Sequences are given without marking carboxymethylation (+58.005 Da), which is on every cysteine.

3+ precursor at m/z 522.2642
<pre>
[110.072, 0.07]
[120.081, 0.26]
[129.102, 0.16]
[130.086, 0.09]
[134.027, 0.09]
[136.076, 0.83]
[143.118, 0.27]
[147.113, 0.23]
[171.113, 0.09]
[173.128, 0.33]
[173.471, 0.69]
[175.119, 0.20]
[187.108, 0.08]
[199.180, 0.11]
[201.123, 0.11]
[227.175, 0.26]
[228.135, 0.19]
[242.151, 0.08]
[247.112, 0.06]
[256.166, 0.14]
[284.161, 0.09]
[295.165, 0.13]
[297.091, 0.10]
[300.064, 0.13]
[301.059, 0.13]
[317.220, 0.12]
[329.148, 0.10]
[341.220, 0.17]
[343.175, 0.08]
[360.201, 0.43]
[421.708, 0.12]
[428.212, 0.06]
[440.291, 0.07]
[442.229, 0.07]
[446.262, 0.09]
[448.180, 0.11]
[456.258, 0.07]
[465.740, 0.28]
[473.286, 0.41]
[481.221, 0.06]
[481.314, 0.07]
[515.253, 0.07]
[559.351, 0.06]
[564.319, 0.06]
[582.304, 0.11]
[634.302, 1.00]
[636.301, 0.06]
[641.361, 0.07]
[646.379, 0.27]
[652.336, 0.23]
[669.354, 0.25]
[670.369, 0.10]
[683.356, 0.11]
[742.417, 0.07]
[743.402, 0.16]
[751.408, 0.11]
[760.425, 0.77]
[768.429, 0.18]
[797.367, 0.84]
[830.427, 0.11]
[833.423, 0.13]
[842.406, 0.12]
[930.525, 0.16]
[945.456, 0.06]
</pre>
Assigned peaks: 175.119 is y1 +R; 360.201 is y3 +GQ; 473.286 is y4 +I; 634.302 is y5 +C; 797.367 is y6 +Y; 228.135 is b2 +VQ; 341.220 is b3 +L; 440.291 is b4 +V; 669.354 is b6 +DN; 768.429 is b7 +V; 343.175 is y3-17; 456.258 is y4-17; 652.336 is b6-17; 751.408 is b7-17; 641.361 is a6; 143.118 is internal IG-28; 171.113 is internal IG; 242.151 is internal QL; 329.148 is internal VDN; 442.229 is internal LVDN; 136.076 is imm Y
Best match: VQLVDNVYCIGQR
How sure: 0.99
Mods: only the fixed ones
Mass error: -0.5 ppm
Bond coverage: 9 of 12
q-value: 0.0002
From protein: Cytoplasmic protein NCK2 (NCK2, O43639)
Position in protein: 335-347
Neutral mass: 1563.771 Da
Order taken from the database: V1-Q2, D5-N6, G11-Q12

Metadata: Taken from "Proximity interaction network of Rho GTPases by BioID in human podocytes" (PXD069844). The material is from Homo sapiens. Proteins were proteolysed with trypsin. The mass spectrometer used for acquisition was Orbitrap Fusion.